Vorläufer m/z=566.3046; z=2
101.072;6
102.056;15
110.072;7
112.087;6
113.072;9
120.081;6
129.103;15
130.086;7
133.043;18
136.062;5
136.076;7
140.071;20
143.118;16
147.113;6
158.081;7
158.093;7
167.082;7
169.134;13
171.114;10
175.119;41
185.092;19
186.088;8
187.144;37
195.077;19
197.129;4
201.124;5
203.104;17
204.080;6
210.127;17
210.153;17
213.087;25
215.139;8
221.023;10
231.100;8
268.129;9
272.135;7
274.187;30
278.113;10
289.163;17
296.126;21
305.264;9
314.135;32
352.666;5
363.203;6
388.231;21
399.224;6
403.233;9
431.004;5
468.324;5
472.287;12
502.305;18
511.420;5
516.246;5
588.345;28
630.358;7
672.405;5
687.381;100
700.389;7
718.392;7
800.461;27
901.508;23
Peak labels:
ion	m/z
imm Q	101.072
a1	102.056
imm R-NH3	112.087
internal IG-CO	143.118
y1-NH3	158.093
internal IG	171.114
y1	175.119
internal GQ	186.088
internal TI-CO	187.144
internal TI-H2O	197.129
a2	203.104
b2-H2O	213.087
internal TI	215.139
b2	231.100
y2	274.187
b3-H2O	314.135
y3	403.233
y4	502.305
y5	630.358
y6	687.381
y7	800.461
y8	901.508
Proposed sequence: ETTIGQVEVR, very strong, 99%
Elemental formula: C47H82N14O18 | Monoisotopic mass: 1130.5932 Da | Error: +1.3 ppm | Share of listed intensity explained: 53% | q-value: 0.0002 | Protein: Translation initiation factor IF-2 (infB, Q0K9B9) | Protein positions: 865-874 | Organism: Cupriavidus necator | Order not shown by the fragments: E1-T2

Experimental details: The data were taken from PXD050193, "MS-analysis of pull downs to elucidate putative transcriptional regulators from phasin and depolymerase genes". Source organism: Cupriavidus necator H16. Conditions of this sample: strain: Re2058/pCB113 (derived from H16); material: promoter pull-down eluate from crude protein extract; medium: mineral salts medium with canola oil and urea; treatment: promoter DNA pull-down. Enzymatic digestion was performed using trypsin. The instrument in this experiment was Q Exactive HF. Processing: isotope clusters collapsed and converted to charge 1; other peaks left as measured.